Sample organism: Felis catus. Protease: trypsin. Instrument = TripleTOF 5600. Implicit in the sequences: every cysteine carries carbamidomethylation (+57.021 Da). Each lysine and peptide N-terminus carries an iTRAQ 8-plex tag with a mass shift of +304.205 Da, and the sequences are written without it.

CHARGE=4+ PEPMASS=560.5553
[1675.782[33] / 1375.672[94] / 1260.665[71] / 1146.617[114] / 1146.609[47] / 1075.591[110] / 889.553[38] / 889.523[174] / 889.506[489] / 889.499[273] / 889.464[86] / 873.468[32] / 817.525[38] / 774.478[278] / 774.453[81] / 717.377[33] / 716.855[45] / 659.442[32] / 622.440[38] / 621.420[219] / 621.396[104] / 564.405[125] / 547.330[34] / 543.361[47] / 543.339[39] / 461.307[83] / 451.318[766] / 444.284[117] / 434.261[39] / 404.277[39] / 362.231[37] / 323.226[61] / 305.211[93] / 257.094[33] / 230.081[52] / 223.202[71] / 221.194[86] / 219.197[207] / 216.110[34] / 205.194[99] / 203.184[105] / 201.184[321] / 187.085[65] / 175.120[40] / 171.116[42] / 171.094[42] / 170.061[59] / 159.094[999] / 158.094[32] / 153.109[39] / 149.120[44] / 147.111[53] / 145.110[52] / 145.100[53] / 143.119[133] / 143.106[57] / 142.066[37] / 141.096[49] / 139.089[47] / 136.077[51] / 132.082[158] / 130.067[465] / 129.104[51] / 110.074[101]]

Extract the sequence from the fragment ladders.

The precursor sits at m/z 560.5553 with charge 4+, so the neutral mass is 2238.192 Da.

y ions: C-terminus first, starting mass water plus a proton (19.018):
y1 451.318: +432.300 = K(+304.21)
y2 564.405: +113.087 = L/I
y3 621.420: +57.015 = G
Intact peptide (MH+) less the final y ion: 1617.78 = a gap of unknown composition

b ladder as read from the N-terminus, with a proton (1.007) as the base:
b1 461.307: +460.300 = R with the terminal +304.21
b3 659.442: +198.135 = perhaps V + V
b4 774.478: +115.036 = D
b5 889.506: +115.028 = D
b6 1075.591: +186.085 = W
b7 1146.617: +71.026 = A
b8 1260.665: +114.048 = N
b9 1375.672: +115.007 = D
b 1675.782: +300.110 = a gap that may be H + Y, or N + W (this step gives no order)
The last b ion falls 545.41 short of MH+ minus water, which corresponds to a gap of unknown composition

Across the two ladders, b 1375.672 to the complement of y 621.420: 243.11 = a gap that may be G + W, or R + S (this step gives no order)

That gives R<198.135>DDWAND<243.11>GLK; these steps do not settle the rest. L is written for L/I.

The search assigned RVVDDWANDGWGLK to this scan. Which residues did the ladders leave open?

198.135 Da is VV, whose residues add up to 198.137.
243.11 Da is GW, whose residues add up to 243.101.
Its calculated mass is 2238.201 Da, and the precursor gives 2238.192.

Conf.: very strong, 99%
Explained peaks: 451.318 (y1), 564.405 (y2), 621.420 (y3), 461.307 (b1), 659.442 (b3), 774.478 (b4), 889.506 (b5), 1075.591 (b6), 1146.617 (b7), 1260.665 (b8), 1375.672 (b9), 716.855 (b10^2+), 1675.782 (b12), 543.361 (b2-NH3), 159.094 (imm. W), 305.211 (intact tag)